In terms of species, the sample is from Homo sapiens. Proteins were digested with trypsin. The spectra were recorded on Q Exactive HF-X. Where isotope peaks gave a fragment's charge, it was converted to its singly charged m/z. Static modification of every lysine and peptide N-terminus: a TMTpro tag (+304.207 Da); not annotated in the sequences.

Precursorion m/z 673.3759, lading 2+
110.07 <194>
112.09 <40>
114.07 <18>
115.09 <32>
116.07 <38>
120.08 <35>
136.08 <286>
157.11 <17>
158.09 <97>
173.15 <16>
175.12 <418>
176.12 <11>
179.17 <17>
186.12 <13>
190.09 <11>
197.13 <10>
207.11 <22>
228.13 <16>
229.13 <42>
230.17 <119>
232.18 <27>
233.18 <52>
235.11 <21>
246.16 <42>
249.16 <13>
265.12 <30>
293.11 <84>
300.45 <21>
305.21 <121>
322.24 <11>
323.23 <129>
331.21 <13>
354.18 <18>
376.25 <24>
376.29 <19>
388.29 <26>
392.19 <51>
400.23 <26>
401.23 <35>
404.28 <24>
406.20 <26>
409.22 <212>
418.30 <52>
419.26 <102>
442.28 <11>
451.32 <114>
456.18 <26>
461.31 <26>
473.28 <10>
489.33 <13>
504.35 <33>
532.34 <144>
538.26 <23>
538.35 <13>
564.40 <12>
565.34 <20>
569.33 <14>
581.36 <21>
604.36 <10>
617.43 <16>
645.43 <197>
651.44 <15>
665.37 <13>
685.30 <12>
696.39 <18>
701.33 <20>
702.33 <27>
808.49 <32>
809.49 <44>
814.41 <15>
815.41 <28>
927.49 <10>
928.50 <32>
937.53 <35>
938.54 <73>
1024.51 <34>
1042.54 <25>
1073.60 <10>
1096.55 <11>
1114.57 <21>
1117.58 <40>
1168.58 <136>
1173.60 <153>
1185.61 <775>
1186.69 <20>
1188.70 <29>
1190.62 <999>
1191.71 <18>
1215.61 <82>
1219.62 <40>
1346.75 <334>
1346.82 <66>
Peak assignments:
y1 +R: 175.12
y2 +A: 246.16
y3 +Y: 409.22
y4 +E: 538.26
y5 +Y: 701.33
y6 +L: 814.41
y7 +L: 927.49
b1 +N: 419.26
b2 +L: 532.34
b3 +L: 645.43
b4 +Y: 808.49
b5 +E: 937.53
y1-H2O: 157.11
y1-NH3: 158.09
y2-NH3: 229.13
y3-NH3: 392.19
a2: 504.35
a3: 617.43
int(LYE): 406.20
int(YEY): 456.18
Imm-R-NH3: 112.09
Imm-Y: 136.08
tag ion: 305.21
Interpretation: NLLYEYAR (99%)
Modifications: only the fixed ones
Theoretical neutral mass: 1344.7362 Da
Precursor mass error: +0.7 ppm
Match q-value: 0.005
Source protein: Serine--tRNA ligase, mitochondrial (SARS2, Q9NP81)
Residues: 42-49
Species: Homo sapiens
Stretches of unproven order: none